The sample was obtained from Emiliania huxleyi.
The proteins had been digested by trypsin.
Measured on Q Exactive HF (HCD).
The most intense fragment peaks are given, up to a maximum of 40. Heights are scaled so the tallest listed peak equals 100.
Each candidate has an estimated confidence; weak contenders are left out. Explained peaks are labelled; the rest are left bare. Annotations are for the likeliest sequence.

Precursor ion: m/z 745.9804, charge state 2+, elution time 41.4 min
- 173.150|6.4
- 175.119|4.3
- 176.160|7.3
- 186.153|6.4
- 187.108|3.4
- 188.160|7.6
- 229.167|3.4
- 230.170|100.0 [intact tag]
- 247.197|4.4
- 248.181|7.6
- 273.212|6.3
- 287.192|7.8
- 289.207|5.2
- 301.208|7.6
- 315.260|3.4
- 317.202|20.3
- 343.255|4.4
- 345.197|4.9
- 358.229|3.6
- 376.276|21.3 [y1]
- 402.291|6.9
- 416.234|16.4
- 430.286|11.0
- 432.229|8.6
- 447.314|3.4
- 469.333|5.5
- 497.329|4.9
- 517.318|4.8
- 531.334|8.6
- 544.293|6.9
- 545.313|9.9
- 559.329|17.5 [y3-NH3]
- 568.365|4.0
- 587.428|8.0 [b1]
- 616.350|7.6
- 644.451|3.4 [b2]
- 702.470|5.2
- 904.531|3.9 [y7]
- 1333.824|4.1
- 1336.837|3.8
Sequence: [TMT6plex]-K[TMT6plex]GLASAEK[TMT6plex]
Conf.: 0.90
Formula: C58[13C]12H122N13[15N]3O18 | Calculated mass: 1489.9437 Da | Matched intensity: 41% | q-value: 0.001 | Order not fixed by the main ion series: L3-E7